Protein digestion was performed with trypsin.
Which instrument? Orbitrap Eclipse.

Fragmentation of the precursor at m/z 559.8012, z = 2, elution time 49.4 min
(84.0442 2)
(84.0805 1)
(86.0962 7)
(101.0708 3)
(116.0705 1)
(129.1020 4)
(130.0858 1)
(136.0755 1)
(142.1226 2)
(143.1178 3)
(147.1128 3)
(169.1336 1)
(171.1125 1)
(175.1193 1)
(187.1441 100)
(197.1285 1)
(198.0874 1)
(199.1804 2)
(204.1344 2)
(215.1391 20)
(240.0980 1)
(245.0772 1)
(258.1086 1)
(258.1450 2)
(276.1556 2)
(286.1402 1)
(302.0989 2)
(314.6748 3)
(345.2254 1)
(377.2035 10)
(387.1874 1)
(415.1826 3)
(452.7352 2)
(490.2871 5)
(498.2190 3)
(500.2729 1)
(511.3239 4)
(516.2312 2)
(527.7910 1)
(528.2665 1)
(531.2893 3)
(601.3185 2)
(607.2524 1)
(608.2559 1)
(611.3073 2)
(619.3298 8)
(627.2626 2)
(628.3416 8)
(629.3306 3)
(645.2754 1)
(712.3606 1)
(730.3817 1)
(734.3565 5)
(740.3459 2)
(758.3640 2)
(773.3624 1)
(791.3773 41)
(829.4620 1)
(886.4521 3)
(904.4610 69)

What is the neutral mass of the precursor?
In daltons, 1117.588, from (m/z − 1.00728) × 2.

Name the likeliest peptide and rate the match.
TIIGDELTEK
Probability: 0.99

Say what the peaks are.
[(147.1128, "y1 +K"), (276.1556, "y2 +E"), (377.2035, "y3 +T"), (490.2871, "y4 +L"), (619.3298, "y5 +E"), (734.3565, "y6 +D"), (791.3773, "y7 +G"), (904.4610, "y8 +I"), (452.7352, "y8++"), (215.1391, "b2 +TI"), (500.2729, "b5 +IGD"), (129.1020, "y1-H2O"), (130.0858, "y1-NH3"), (258.1450, "y2-H2O"), (601.3185, "y5-H2O"), (773.3624, "y7-H2O"), (387.1874, "y7-H2O++"), (886.4521, "y8-H2O"), (197.1285, "b2-H2O"), (611.3073, "b6-H2O"), (187.1441, "a2"), (143.1178, "internal-IG-CO"), (171.1125, "internal-IG"), (245.0772, "internal-DE"), (286.1402, "internal-IGD"), (302.0989, "internal-GDE"), (415.1826, "internal-IGDE"), (84.0442, "imm. E-H2O"), (84.0805, "imm. K-NH3"), (86.0962, "imm. L/I")]

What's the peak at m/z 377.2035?
m/z 377.2035, ion y3, the last 3 residues (TEK), charge 1+.

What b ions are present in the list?
b2 and b5.